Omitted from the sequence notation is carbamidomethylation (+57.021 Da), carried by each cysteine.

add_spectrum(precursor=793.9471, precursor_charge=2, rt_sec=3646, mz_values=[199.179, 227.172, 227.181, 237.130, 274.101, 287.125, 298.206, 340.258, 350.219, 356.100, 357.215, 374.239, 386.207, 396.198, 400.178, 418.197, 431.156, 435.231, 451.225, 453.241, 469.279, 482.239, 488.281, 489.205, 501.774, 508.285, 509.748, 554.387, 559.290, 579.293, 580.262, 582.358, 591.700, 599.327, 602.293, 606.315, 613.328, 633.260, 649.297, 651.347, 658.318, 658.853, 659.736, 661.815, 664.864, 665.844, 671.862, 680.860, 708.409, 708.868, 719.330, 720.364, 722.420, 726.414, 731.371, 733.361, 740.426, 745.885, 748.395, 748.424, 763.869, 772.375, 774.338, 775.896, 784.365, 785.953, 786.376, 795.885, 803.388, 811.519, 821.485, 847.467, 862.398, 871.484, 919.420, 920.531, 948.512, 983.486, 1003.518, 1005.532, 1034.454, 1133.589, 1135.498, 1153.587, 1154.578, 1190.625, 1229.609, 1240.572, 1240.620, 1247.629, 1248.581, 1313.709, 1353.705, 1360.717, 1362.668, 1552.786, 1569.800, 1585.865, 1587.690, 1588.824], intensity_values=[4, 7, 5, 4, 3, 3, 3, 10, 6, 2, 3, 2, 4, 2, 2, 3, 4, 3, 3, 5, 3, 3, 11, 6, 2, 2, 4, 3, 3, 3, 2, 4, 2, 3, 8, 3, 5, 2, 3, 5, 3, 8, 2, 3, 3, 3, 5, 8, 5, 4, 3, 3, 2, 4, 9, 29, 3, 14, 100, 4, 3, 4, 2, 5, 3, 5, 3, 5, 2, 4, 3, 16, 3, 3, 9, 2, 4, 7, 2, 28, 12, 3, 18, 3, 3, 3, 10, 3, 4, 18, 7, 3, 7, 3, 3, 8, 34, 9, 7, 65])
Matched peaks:
- 374.239: y3 +NLK
- 488.281: y4 +N
- 651.347: y5 +Y
- 748.395: y6 +P
- 847.467: y7 +V
- 948.512: y8 +T
- 1005.532: y9 +G
- 1133.589: y10 +Q
- 1247.629: y12 +GG
- 1360.717: y13 +I
- 680.860: y13(2+)
- 227.172: b2 +LL
- 340.258: b3 +I
- 582.358: b6 +GGQ
- 740.426: b8 +GT
- 357.215: y3-NH3
- 731.371: y6-NH3
- 1229.609: y12-H2O
- 671.862: y13-H2O(2+)
- 722.420: b8-H2O
- 821.485: b9-H2O
- 199.179: a2
- 489.205: int. PYNN
- 602.293: int. PYNNL
Interpretation: LLIGGQGTVPYNNLK
Assignment confidence: 99%
Mods: none
Formula: C72H119N19O21
Calculated monoisotopic mass: 1585.8828 Da
Cleavages seen: 10 of 14
From protein: Mucin-2-like (LOC113055004, A0A6P6KWS1)
Protein positions: 48-62

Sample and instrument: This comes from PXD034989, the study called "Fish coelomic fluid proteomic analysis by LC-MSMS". The proteins were cleaved with trypsin. The data come from timsTOF Pro.